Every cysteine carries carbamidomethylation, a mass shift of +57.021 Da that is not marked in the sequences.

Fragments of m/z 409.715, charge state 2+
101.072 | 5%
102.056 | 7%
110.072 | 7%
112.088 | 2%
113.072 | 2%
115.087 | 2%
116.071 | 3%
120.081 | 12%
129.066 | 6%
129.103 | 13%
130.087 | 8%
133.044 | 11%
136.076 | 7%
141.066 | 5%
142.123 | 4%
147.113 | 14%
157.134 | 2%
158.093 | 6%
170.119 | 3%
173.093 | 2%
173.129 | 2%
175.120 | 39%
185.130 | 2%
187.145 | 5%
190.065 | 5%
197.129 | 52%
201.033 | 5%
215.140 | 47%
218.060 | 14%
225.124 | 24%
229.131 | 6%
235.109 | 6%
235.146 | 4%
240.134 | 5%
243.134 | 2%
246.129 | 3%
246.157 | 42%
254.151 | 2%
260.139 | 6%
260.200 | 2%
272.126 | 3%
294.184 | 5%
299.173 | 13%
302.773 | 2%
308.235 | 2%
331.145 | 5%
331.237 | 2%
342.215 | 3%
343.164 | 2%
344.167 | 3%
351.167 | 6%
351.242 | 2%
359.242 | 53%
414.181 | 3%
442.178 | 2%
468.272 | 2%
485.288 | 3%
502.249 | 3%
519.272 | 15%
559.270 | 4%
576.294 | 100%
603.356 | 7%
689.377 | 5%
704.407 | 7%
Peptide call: ELGCLAR
Probability: 99%
Calculated monoisotopic mass: 817.4116 Da; Intensity explained: 63%; Bonds covered: 6 of 6; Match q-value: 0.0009; Source protein: Sorting and assembly machinery component 50 homolog (Samm50, Q6AXV4); Observed mass: 817.415 Da; Order taken from the database: none
Peak labels: 175.120: y1 +R, 246.157: y2 +A, 359.242: y3 +L, 519.272: y4 +C, 260.139: y4++, 576.294: y5 +G, 689.377: y6 +L, 243.134: b2 +EL, 158.093: y1-NH3, 229.131: y2-NH3, 342.215: y3-NH3, 502.249: y4-NH3, 559.270: y5-NH3, 225.124: b2-H2O, 442.178: b4-H2O, 102.056: a1, 215.140: a2, 157.134: int LA-CO, 185.130: int LA, 190.065: int GC-CO, 218.060: int GC, 331.145: int LGC, 112.088: immonium R-NH3, 133.044: immonium C(cam)

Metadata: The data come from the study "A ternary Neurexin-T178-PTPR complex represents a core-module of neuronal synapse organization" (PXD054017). Organisms in this study: Mus musculus and Rattus norvegicus. Digested with trypsin. Fragmented using HCD.